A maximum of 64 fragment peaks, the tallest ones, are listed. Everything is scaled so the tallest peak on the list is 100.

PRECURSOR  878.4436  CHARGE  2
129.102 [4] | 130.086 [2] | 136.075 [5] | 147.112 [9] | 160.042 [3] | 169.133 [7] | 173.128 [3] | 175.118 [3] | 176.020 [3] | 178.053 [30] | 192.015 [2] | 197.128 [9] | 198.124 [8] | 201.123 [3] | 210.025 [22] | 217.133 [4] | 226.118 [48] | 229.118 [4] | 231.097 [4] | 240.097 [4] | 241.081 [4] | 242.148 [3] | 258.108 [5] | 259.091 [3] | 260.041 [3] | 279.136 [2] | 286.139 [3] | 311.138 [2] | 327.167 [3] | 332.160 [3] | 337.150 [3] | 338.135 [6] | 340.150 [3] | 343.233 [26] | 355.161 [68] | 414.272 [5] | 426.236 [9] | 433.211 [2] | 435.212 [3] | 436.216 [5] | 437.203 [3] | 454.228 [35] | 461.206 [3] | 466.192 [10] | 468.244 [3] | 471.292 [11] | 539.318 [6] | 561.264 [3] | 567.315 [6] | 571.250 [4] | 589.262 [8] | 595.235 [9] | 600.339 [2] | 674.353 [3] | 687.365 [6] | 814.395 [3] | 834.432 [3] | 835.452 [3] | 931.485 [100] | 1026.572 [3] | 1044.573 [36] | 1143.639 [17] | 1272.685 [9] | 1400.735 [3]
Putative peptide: EEPQEVLPFSEGAPVK 99%
PTMs: none; Formula: C79H122N18O27; Calculated monoisotopic mass: 1754.8727 Da; Precursor error: -0.0 ppm; Intensity explained: 78%; Backbone bonds with an ion: 13 of 15; Protein match: Acrosomal protein KIAA1210 (Kiaa1210, E9Q0C6); Taxon: Mus musculus; Measured neutral mass: 1754.873 Da; Cleavage: one end was not made by the enzyme; Stretches of unproven order: P14-V15
Assignments: 129.102 -> y1-H2O, 130.086 -> y1-NH3, 147.112 -> y1, 169.133 -> int(PV-CO), 197.128 -> int(PV), 198.124 -> int(PQ-CO), 201.123 -> int(EV-CO), 226.118 -> int(PQ), 229.118 -> int(EV), 231.097 -> a2, 240.097 -> int(QE-H2O), 241.081 -> b2-H2O, 258.108 -> int(QE), 259.091 -> b2, 332.160 -> int(PFS), 337.150 -> int(EPQ-H2O), 338.135 -> b3-H2O, 343.233 -> y3, 355.161 -> int(EPQ), 414.272 -> y4, 454.228 -> int(PQEV), 461.206 -> int(PFSE), 466.192 -> b4-H2O, 471.292 -> y5, 567.315 -> int(PQEVL), 589.262 -> int(PFSEGA), 595.235 -> b5-H2O, 600.339 -> y6, 687.365 -> y7, 834.432 -> y8, 931.485 -> y9, 1026.572 -> y10-H2O, 1044.573 -> y10, 1143.639 -> y11, 1272.685 -> y12, 1400.735 -> y13

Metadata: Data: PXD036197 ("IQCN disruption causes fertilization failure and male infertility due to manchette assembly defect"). Sample source (organism): Mus musculus. Conditions of this sample: strain: C57BL/6J; material: testis; time: 8 weeks of age; extract: calmodulin immunoprecipitation eluate. Digest: trypsin. MS/MS acquired on Q Exactive HF. Fragment m/z values are singly charged equivalents where a charge could be assigned, and as recorded otherwise.